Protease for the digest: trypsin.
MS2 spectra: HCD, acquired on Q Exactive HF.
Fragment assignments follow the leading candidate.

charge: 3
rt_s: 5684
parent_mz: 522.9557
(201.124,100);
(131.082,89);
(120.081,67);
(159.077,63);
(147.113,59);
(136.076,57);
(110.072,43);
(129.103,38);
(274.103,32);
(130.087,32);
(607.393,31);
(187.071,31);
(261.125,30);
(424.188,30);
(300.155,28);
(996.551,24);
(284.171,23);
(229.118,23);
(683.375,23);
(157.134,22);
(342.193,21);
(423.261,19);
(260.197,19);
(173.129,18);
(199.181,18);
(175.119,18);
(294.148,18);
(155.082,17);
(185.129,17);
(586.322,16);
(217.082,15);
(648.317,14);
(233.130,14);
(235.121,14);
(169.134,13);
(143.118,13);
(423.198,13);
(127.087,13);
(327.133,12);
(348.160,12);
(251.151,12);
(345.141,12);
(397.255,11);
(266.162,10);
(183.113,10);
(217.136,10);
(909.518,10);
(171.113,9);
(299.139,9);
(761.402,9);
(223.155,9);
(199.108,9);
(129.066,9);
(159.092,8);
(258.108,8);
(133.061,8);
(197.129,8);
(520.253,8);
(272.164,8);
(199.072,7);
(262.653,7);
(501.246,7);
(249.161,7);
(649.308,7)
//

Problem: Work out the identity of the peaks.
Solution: y1 +K (147.11); y2 +H (284.17); y3 +L (397.26); y5 +PI (607.39); y8 +SNT (909.52); y9 +S (996.55); b2 +SA (159.08); b3 +D (274.10); b4 +A (345.14); y1-H2O (129.10); y1-NH3 (130.09); y2-H2O (266.16); b4-H2O (327.13); a2 (131.08); int. ADA (258.11); int. DAL (300.16); immonium H (110.07)

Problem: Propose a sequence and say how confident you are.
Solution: SADALLSSNTPILHK - firm

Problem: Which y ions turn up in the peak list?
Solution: y1, y2, y3, y5, y8 and y9.

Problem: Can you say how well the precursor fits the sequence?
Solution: Referenced to the computed m/z of 522.9544, the error is +2.5 ppm.

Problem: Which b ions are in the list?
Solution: b2, b3 and b4.